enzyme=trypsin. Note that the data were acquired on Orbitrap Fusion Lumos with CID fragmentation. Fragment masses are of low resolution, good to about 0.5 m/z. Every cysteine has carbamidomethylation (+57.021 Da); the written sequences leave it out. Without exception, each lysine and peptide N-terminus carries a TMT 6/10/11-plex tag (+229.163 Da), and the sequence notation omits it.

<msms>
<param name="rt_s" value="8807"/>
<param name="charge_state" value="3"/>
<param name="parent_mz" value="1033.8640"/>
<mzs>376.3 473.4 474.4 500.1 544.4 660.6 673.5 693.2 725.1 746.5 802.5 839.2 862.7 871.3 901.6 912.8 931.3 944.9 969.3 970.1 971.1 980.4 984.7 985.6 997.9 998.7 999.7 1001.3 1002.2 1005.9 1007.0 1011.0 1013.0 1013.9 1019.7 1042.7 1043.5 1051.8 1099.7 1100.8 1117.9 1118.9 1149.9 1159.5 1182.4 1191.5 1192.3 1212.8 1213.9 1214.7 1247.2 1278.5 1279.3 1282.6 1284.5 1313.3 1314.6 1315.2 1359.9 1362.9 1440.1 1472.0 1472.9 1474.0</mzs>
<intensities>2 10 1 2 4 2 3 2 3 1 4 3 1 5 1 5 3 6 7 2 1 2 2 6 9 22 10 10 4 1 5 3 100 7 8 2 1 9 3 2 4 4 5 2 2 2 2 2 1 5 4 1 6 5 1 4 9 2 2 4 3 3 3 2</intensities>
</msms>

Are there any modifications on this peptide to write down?
Yes, the peptide is modified: oxidation on M1.

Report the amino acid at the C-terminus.
That is lysine (K).

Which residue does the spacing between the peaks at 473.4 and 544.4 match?
Peak-to-peak difference 71.0; matches alanine (A), residue mass 71.0.

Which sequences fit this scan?
M[Oxidation]VGSYGPRPEEYEFLTPVEEAPK
How sure: 99%

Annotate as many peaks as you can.
* 376.3 = y1
* 473.4 = y2
* 474.4 = y2 isotope
* 544.4 = y3
* 673.5 = y4
* 725.1 = b11^2+
* 802.5 = y5
* 871.3 = b13^2+
* 998.7 = y7
* 999.7 = y7 isotope
* 1001.3 = b15^2+
* 1051.8 = b16^2+
* 1099.7 = y8
* 1100.8 = y8 isotope
* 1149.9 = b18^2+
* 1212.8 = y9
* 1213.9 = y9 isotope
* 1314.6 = b21^2+

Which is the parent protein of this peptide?
Rho GDP-dissociation inhibitor 2 (ARHGDIB, P52566), residues 142 to 164.

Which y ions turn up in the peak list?
y1, y2, y3, y4, y5, y7, y8 and y9.